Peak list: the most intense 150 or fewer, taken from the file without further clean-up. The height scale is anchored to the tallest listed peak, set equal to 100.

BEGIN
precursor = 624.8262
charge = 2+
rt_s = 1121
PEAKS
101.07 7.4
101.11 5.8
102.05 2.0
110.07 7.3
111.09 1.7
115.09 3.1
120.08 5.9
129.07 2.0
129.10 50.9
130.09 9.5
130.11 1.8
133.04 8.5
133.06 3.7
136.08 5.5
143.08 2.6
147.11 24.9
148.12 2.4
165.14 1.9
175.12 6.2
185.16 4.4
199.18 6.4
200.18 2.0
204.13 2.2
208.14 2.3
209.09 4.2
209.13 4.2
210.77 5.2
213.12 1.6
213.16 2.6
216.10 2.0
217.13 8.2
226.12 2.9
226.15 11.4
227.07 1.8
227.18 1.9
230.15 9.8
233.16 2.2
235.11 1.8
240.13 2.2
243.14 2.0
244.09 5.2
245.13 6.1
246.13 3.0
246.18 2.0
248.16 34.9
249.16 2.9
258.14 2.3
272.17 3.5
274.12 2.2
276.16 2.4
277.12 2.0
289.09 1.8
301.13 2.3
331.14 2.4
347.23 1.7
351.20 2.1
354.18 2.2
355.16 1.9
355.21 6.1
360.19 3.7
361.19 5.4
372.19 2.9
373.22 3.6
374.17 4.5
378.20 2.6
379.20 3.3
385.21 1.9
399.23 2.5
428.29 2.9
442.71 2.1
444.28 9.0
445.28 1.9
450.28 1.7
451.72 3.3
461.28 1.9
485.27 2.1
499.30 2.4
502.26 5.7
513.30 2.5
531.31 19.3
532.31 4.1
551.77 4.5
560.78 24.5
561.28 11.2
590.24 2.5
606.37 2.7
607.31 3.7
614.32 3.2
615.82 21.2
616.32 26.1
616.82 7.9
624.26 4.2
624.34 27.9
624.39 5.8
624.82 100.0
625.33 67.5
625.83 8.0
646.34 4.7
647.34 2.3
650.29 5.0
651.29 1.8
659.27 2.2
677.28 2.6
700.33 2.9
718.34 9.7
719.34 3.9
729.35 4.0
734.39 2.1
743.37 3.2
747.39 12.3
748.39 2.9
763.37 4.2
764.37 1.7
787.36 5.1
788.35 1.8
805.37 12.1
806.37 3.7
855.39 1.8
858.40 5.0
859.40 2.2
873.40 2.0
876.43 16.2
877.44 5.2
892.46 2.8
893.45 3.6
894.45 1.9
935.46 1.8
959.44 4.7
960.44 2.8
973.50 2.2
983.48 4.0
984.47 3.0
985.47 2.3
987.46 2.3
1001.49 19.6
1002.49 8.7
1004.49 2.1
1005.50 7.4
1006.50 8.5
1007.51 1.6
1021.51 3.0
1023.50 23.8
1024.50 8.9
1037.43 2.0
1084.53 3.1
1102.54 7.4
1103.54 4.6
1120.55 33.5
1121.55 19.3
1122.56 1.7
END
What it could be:
- KPFETDSPVTK | secure, 99%
Molecular formula: C56H89N13O19
Precursor error: -1.5 ppm
Explained intensity: 71%
From protein: Probable S-adenosylmethionine-dependent methyltransferase At5g38780 isoform X1 (LOC116292085, A0A6P8HRC1)
Position in protein: 296-306
Measured neutral mass: 1247.638 Da
Stretches of unproven order: none
Peak assignments:
| m/z | ion |
|---|---|
| 101.11 | a1 |
| 102.05 | imm(E) |
| 120.08 | imm(F) |
| 129.10 | y1-18 |
| 130.09 | y1-17 |
| 130.11 | y1-18 isotope |
| 147.11 | y1 |
| 148.12 | y1 isotope |
| 208.14 | b2-18 |
| 209.13 | b2-17 |
| 217.13 | internal PF-28 |
| 226.15 | b2 |
| 230.15 | y2-18 |
| 245.13 | internal PF |
| 248.16 | y2 |
| 249.16 | y2 isotope |
| 277.12 | internal FE |
| 347.23 | y3 |
| 355.21 | b3-18 |
| 373.22 | b3 |
| 374.17 | internal PFE |
| 385.21 | internal SPVT |
| 442.71 | b8-18^2 |
| 444.28 | y4 |
| 445.28 | y4 isotope |
| 451.72 | b8^2 |
| 513.30 | y5-18 |
| 531.31 | y5 |
| 532.31 | y5 isotope |
| 551.77 | b10^2 |
| 560.78 | y10^2 |
| 561.28 | y10^2 isotope |
| 590.24 | internal PFETD |
| 615.82 | precursor-18^2 |
| 616.32 | precursor-17^2 |
| 616.82 | precursor-17^2 isotope |
| 624.82 | precursor^2 |
| 625.33 | precursor^2 isotope |
| 625.83 | precursor^2 2nd isotope |
| 646.34 | y6 |
| 647.34 | y6 isotope |
| 677.28 | internal PFETDS |
| 700.33 | b6-18 |
| 718.34 | b6 |
| 719.34 | b6 isotope |
| 747.39 | y7 |
| 748.39 | y7 isotope |
| 787.36 | b7-18 |
| 788.35 | b7-17 |
| 805.37 | b7 |
| 806.37 | b7 isotope |
| 876.43 | y8 |
| 877.44 | y8 isotope |
| 983.48 | b9-18 |
| 1001.49 | b9 |
| 1002.49 | b9 isotope |
| 1023.50 | y9 |
| 1024.50 | y9 isotope |
| 1084.53 | b10-18 |
| 1102.54 | b10 |
| 1103.54 | b10 isotope |
| 1120.55 | y10 |
| 1121.55 | y10 isotope |
| 1122.56 | y10 2nd isotope |

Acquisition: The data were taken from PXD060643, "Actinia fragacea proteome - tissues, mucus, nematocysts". This one is from Actinia fragacea. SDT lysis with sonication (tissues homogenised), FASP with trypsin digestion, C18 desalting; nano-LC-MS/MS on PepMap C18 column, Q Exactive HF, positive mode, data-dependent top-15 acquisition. Recorded for this sample: material: nematocysts; extract: SDT buffer protein extract, trypsin digest. Proteolysis was carried out with trypsin. For these measurements the instrument was Q Exactive HF.